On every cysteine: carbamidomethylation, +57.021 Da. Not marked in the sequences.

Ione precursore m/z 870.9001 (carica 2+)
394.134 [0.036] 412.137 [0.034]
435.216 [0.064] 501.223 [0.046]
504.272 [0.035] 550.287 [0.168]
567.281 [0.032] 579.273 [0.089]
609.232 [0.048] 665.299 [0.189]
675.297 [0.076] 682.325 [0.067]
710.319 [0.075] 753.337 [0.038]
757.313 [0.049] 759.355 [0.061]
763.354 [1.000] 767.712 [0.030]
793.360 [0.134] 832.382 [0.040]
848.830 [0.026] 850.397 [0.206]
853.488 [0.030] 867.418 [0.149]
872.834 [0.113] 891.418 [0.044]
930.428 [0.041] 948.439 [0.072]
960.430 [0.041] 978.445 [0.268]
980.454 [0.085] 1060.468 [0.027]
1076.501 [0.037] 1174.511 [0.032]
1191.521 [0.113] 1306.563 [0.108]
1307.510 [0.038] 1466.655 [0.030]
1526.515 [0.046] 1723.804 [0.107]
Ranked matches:
* (pyro)-QPLLDDQGQPSGSGSGSK (99%)
Molecular formula: C71H113N21O30
Mass error: -6.1 ppm
Backbone bonds with an ion: 9 of 17
Protein match: VWFA domain-containing protein (PDIGIT_LOCUS4615, A0A9W4UAW7)
Residues: 273-290
Organism: Periconia digitata
Observed mass: 1739.786 Da
Stretches of unproven order: Q1-L3, P10-S11, G12-S13, G14-K18
Fragment matches: y9 = 763.354, b9 = 978.445, b8 = 850.397, b5 = 550.287, b7 = 793.360, y13 = 1191.521, y14 = 1306.563, y7 = 579.273, y15++ = 710.319, y11 = 948.439, y5 = 435.216, y10 = 891.418, y11-H2O = 930.428, b9-H2O = 960.430, b8-H2O = 832.382, y12 = 1076.501, y13-NH3 = 1174.511

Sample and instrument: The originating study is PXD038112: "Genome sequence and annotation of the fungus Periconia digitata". Species of origin: Periconia digitata. Experimental condition: strain: Y3 (CNCM I-4278); material: mycelium. The peptides result from digestion with trypsin. For these measurements the instrument was timsTOF Pro.